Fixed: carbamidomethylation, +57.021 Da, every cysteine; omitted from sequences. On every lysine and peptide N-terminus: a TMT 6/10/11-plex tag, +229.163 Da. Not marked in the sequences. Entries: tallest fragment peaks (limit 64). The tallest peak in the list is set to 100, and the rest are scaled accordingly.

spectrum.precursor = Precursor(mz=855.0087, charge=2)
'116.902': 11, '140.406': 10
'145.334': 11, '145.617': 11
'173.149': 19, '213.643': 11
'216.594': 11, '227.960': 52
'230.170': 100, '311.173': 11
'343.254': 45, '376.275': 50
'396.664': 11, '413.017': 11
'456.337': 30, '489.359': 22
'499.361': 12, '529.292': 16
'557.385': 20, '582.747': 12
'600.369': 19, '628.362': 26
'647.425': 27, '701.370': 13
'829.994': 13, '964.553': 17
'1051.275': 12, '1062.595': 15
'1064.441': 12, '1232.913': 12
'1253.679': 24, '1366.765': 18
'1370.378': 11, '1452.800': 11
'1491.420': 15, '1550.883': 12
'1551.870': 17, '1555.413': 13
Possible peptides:
- LLTSTSTEGTLK, probability 0.99
Modifications: only the fixed ones; Precursor mass error: +0.3 ppm; Matched intensity: 48%; Bonds covered: 7 of 11; Protein's organism: Drosophila melanogaster; Neutral mass: 1708.003 Da; Termini: one end was not made by the enzyme
Fragment ions: {"cleaved tag": 230.170, "b1": 343.254, "y1": 376.275, "b2": 456.337, "y2": 489.359, "b3": 557.385, "y4": 647.425, "y7": 964.553, "b8": 1062.595, "y10": 1253.679, "y11": 1366.765}

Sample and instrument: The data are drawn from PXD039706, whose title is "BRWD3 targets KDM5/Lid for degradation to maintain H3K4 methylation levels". In terms of species, the sample is from Drosophila melanogaster. Conditions of this sample: material: embryos; time: 18-24 h after egg laying; extract: anti-HA immunoprecipitation; mixed conditions: BRWD3-HA IP and Oregon-R control IP, 3 replicates each. Peptides were produced with trypsin as the protease. Spectra were acquired by HCD fragmentation; the instrument was Orbitrap Fusion.